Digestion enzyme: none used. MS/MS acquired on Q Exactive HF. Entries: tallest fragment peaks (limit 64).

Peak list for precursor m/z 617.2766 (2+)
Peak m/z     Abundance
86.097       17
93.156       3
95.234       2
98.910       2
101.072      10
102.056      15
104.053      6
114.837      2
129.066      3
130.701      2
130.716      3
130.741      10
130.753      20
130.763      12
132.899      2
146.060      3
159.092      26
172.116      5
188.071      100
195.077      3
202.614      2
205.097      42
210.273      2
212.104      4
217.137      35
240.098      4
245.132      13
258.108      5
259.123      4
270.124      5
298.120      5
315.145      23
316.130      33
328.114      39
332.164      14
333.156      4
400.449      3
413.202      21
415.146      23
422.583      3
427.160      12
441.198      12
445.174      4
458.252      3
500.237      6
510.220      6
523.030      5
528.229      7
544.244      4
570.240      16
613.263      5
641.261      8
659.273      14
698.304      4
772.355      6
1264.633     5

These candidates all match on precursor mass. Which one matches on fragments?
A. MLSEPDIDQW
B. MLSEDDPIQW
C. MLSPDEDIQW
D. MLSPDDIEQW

It's D: MLSPDDIEQW.

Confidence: 99%
Peak labels: 205.097 (y1); 333.156 (y2); 245.132 (b2); 332.164 (b3); 544.244 (b5); 659.273 (b6); 772.355 (b7); 315.145 (y2-H2O); 316.130 (y2-NH3); 445.174 (y3-NH3); 641.261 (b6-H2O); 217.137 (a2); 328.114 (internal PDD); 413.202 (internal LSPD); 415.146 (internal SPDD); 441.198 (internal PDDI); 570.240 (internal PDDIE); 698.304 (internal PDDIEQ); 86.097 (immonium L/I); 101.072 (immonium Q); 102.056 (immonium E); 104.053 (immonium M); 159.092 (immonium W)